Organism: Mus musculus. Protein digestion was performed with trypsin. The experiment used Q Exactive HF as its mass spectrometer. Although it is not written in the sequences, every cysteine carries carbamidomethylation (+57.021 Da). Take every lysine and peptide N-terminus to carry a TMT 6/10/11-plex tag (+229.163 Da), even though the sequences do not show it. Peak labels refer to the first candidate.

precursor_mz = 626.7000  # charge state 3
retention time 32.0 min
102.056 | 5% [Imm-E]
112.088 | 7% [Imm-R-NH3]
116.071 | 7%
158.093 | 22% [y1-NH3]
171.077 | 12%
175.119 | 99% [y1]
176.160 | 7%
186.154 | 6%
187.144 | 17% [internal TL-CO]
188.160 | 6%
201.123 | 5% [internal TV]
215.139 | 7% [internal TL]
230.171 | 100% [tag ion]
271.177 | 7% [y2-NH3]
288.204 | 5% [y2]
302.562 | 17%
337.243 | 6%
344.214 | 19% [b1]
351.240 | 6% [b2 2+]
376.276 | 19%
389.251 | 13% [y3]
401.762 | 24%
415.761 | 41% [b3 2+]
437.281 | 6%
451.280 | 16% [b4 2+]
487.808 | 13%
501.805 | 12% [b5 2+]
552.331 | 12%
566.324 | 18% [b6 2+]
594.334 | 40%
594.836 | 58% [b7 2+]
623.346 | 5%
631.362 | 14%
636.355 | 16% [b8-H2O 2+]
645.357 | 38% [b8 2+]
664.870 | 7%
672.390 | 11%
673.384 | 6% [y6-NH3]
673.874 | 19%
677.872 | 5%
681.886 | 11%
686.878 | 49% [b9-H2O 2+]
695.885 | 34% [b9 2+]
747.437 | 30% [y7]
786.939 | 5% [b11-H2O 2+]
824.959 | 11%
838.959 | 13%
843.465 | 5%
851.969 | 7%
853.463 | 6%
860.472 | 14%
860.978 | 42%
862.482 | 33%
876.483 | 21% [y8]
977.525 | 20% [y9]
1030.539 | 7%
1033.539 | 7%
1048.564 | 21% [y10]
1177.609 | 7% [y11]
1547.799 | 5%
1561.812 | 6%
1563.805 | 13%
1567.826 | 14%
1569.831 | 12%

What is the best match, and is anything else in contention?
NKEATEGTTVTLR
Conf.: high